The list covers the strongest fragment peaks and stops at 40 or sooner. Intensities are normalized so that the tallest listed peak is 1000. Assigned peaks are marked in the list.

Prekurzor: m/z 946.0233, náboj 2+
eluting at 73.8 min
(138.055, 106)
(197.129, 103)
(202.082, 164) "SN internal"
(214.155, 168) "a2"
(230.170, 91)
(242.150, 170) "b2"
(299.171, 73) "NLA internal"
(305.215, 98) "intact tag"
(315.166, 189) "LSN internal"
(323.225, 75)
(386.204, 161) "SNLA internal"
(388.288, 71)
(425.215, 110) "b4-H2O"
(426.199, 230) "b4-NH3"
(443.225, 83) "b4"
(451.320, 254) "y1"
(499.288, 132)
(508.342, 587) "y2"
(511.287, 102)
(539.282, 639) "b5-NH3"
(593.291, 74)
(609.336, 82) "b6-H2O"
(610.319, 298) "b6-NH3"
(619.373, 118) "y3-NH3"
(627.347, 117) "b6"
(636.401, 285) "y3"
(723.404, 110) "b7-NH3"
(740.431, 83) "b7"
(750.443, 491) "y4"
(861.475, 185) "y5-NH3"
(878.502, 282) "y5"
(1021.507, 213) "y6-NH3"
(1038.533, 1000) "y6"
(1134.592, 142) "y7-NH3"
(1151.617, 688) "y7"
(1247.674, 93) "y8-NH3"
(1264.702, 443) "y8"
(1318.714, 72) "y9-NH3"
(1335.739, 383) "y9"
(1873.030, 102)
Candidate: QLSNLALLC[Carbamidomethyl]QNQGK[TMTpro]
Reliability: 99%
PTMs: carbamidomethylation on C9 and a TMTpro tag on K14
Calculated mass: 1890.0318 Da
Precursor error: +0.1 ppm
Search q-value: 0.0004
Source protein: Kinesin light chain (Klc2, A0A8I5Y868)
Position in protein: 396-409
Protein's organism: Rattus norvegicus
Observed mass: 1890.032 Da
Order taken from the database: Q1-L2, S3-N4

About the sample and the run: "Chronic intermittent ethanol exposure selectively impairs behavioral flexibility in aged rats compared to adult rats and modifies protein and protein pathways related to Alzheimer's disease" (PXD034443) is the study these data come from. Sampled organism(s): Rattus norvegicus. Sample conditions: material: hippocampus; time: young adult (8 weeks old at start); tmt mix: ethanol gavage and water gavage rats; fraction: 5. The proteins underwent trypsin digestion. Measured on Q Exactive HF.